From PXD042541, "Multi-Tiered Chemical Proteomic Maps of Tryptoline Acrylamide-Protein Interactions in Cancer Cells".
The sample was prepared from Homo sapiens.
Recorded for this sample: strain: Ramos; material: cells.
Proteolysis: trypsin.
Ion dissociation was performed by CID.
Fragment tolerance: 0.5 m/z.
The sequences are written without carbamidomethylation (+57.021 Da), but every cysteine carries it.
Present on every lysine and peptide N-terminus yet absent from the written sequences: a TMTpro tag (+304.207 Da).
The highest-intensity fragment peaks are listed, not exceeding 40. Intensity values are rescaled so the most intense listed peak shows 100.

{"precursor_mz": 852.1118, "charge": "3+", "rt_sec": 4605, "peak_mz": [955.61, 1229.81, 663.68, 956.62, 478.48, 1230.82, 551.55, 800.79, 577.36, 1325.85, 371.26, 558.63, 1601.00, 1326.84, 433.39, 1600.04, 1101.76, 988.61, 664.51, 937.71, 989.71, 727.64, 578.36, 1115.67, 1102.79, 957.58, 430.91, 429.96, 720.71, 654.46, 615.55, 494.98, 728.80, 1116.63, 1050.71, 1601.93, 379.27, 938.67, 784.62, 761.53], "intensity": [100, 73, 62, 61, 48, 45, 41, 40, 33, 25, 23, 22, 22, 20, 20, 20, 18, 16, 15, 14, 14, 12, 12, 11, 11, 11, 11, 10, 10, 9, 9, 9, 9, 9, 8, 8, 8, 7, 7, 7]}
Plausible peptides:
* QPDSGAQIQPLCPPPSPGTFR - 99%
Elemental formula: C106[13C]7H177N29[15N]2O34S; Share of listed intensity explained: 85%
Explained peaks: 955.61 = y9; 1229.81 = b9; 663.68 = y12 2+; 956.62 = y9 isotope; 478.48 = y9 2+; 1230.82 = b9 isotope; 551.55 = b8 2+; 800.79 = b12 2+; 577.36 = y5; 1325.85 = y12; 558.63 = y10 2+; 1601.00 = b12 isotope; 433.39 = b1; 1600.04 = b12; 1101.76 = b8; 988.61 = b7; 664.51 = y6; 727.64 = y13 2+; 578.36 = y5 isotope; 1115.67 = y10; 1102.79 = b8 isotope; 430.91 = b6 2+; 429.96 = y8 2+; 720.71 = b11 2+; 654.46 = y12-H2O 2+; 494.98 = b7 2+; 1116.63 = y10 isotope; 761.53 = y7